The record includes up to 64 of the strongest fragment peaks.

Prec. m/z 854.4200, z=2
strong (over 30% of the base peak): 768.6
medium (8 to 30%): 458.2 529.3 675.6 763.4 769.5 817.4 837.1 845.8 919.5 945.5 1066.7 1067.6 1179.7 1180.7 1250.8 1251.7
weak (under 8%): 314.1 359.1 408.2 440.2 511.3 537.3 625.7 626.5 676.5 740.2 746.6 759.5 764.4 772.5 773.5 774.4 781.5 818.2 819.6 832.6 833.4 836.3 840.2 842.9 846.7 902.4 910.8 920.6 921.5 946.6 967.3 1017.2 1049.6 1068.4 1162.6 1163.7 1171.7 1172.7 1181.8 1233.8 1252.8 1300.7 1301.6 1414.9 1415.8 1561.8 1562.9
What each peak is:
359.1: b3
408.2: y3
440.2: b4-H2O
458.2: b4
511.3: b5-H2O
529.3: b5
537.3: y4
675.6: y11^2
763.4: y6
764.4: y6 13C
768.6: y13^2
902.4: y7-NH3
919.5: y7
920.6: y7 13C
945.5: b8
946.6: b8 13C
1049.6: y8-NH3
1066.7: y8
1067.6: y8 13C
1162.6: y9-NH3
1171.7: b10
1172.7: b10 13C
1179.7: y9
1180.7: y9 13C
1250.8: y10
1251.7: y10 13C
1300.7: b11
1301.6: b11 13C
1561.8: b13
Top hit: [+57.0215]-DGEVALFRPEENFK, probability 70%; D[+57.0215]GEVALFRPEENFK, probability 15%
Same sequence; the site is what is uncertain.
From protein: Probable branched-chain-amino-acid aminotransferase (ilvE, P63512); Residues: 79-92; Neutral mass: 1706.825 Da

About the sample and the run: The sample originates from Staphylococcus aureus subsp. aureus str. Newman. Recorded for this sample: strain: Newman; material: cells; medium: chemically defined medium without methionine; treatment: methionine addition after methionine deprivation; dose: 10 mM methionine; time: 240 min after methionine addition; method: Orbitrap Elite, label-free. Proteins were subjected to digestion with trypsin. Peptides were fragmented with CID. Fragments were measured at unit resolution, so match them within 0.5 m/z.